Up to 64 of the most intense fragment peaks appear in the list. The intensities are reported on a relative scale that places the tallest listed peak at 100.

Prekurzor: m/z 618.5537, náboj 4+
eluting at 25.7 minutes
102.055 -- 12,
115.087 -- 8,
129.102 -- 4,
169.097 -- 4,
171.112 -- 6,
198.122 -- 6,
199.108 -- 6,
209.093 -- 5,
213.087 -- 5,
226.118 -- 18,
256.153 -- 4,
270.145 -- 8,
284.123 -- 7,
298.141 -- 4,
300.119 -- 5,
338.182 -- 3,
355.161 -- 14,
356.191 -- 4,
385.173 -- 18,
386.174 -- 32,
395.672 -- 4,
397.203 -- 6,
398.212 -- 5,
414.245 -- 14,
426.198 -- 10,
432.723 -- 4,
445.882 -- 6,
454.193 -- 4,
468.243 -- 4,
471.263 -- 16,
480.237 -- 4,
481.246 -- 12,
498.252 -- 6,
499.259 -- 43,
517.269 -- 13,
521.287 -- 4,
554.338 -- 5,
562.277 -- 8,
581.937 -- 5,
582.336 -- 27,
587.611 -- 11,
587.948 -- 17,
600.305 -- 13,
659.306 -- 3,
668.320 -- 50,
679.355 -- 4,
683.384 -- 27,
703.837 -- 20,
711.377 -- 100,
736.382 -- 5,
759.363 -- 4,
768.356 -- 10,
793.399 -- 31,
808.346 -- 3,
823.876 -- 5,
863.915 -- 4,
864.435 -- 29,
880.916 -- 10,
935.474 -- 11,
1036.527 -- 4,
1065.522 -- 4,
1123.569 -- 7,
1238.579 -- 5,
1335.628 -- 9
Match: SRVAPAEPQEAPDSTAAGGSASKRM, secure
Mass error: -0.5 ppm | Backbone bonds with an ion: 16 of 24 | Organism: Homo sapiens | Stretches of unproven order: S1-A4, P8-Q9, S20-A21, S22-M25
Fragment matches: [(521.287, "y4"), (679.355, "y6"), (736.382, "y7"), (793.399, "y8"), (397.203, "y8(2+)"), (864.435, "y9"), (432.723, "y9(2+)"), (935.474, "y10"), (468.243, "y10(2+)"), (1036.527, "y11"), (562.277, "y12(2+)"), (1238.579, "y13"), (1335.628, "y14"), (668.320, "y14(2+)"), (445.882, "y14(3+)"), (703.837, "y15(2+)"), (768.356, "y16(2+)"), (880.916, "y18(2+)"), (587.611, "y18(3+)"), (414.245, "b4"), (256.153, "b5(2+)"), (582.336, "b6"), (711.377, "b7"), (356.191, "b7(2+)"), (1065.522, "b10"), (823.876, "y17-NH3(2+)"), (554.338, "a6"), (683.384, "a7"), (169.097, "int. AP"), (171.112, "int. VA"), (198.122, "int. PQ-CO"), (213.087, "int. PD"), (226.118, "int. PQ"), (284.123, "int. APD"), (298.141, "int. PAE"), (300.119, "int. PDS"), (355.161, "int. EPQ"), (426.198, "int. AEPQ"), (102.055, "Imm-E"), (587.948, "y18(3+) 13C")]

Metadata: Sample organism: Homo sapiens. Tandem mass spectra were obtained by HCD.